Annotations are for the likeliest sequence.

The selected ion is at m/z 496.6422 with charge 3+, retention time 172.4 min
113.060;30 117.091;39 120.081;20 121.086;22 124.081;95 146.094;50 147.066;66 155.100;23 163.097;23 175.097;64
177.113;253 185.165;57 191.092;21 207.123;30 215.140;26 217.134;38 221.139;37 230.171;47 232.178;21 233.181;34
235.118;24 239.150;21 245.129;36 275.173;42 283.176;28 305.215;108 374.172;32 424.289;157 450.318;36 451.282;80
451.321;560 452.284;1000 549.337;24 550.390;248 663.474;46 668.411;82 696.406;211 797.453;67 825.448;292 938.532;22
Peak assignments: y1 +K[TMTpro] (451.32) | y2 +V (550.39) | y3 +L (663.47) | b1 +[TMTpro]-F (452.28) | b2 +P (549.34) | b3 +F (696.41) | b4 +E (825.45) | b5 +L (938.53) | a1 (424.29) | a3 (668.41) | a4 (797.45) | internal-PF-CO (217.13) | internal-PF (245.13) | internal-PFE (374.17) | imm F (120.08) | whole tag (305.22)
Plausible peptides:
1. [TMTpro]-FPFELVK[TMTpro] - 0.50
2. [TMTpro]-FPFEIVK[TMTpro] - 0.50
These differ only by I and L, which have the same mass.
Measured neutral mass: 1486.905 Da

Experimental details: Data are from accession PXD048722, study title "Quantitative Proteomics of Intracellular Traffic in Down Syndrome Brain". organism=Mus musculus. Recorded for this sample: strain: Ts65Dn x B6C3F1 offspring; material: cerebral cortex synaptic fraction; extract: Triton-insoluble synaptic fraction. Enzymatic digestion was performed using trypsin. The measurements were made on Orbitrap Fusion.